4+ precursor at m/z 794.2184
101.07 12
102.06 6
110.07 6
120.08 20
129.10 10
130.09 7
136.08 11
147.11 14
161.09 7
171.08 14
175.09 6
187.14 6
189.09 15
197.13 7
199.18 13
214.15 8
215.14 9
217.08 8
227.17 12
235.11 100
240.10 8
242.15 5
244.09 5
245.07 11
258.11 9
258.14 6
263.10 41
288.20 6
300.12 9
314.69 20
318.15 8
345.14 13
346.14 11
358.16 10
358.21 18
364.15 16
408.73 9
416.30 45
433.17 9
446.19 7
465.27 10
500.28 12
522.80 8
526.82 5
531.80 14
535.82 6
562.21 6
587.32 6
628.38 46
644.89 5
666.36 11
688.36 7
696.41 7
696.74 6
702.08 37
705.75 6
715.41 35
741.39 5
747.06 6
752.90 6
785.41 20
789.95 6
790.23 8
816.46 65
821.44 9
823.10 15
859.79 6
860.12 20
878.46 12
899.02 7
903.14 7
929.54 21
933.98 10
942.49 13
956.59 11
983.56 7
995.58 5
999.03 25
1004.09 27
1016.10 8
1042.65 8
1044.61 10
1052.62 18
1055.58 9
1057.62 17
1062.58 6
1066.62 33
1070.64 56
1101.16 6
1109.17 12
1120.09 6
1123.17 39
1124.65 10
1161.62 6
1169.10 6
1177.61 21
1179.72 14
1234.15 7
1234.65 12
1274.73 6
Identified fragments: y1-H2O at 129.10, y1-NH3 at 130.09, Y immonium at 136.08, y1 at 147.11, internal TS-CO at 161.09, internal TS-H2O at 171.08, internal TI-CO at 187.14, internal TS at 189.09, internal TI-H2O at 197.13, a2 at 199.18, internal TI at 215.14, b2 at 227.17, b5-H2O++ at 288.20, internal SPD at 300.12, y5++ at 314.69, y6++ at 358.21, y7++ at 408.73, y3 at 416.30, y8++ at 465.27, b9-H2O++ at 526.82, b9++ at 535.82, y5 at 628.38, y20+++ at 702.08, y6 at 715.41, prec-NH3++++ at 789.95, y7 at 816.46, y17++ at 899.02, y8 at 929.54, b8 at 956.59, y19-NH3++ at 995.58, y19++ at 1004.09, b19++ at 1016.10, a9 at 1042.65, y20++ at 1052.62, b20-H2O++ at 1057.62, b20++ at 1066.62, b9 at 1070.64, b21++ at 1123.17
Candidates:
* ILIRPLYSNPPLNGARIAATILTSPDLRK - probable
PTMs: none
Formula: C144H245N41O39
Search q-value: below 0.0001
From protein: Aspartate aminotransferase, mitochondrial (Got2, P05202)
Observed mass: 3172.844 Da
Looks chimeric with: DFTSEQIDEILQNHTEIVFARTSPQQK, 4+, precursor 794.40. Ions: b2 at 263.10, b3 at 364.15, y4 at 500.28, y5 at 587.32, y6 at 688.36

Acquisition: Taxon: Mus musculus. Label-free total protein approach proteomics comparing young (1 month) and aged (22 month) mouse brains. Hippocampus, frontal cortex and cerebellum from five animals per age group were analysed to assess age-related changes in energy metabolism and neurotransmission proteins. The sample: strain: C57BL/10J; extract: SDS lysate, MED FASP LysC and trypsin digest. The peptides come from proteins digested with trypsin. Spectra from Q Exactive HF, fragmentation method HCD.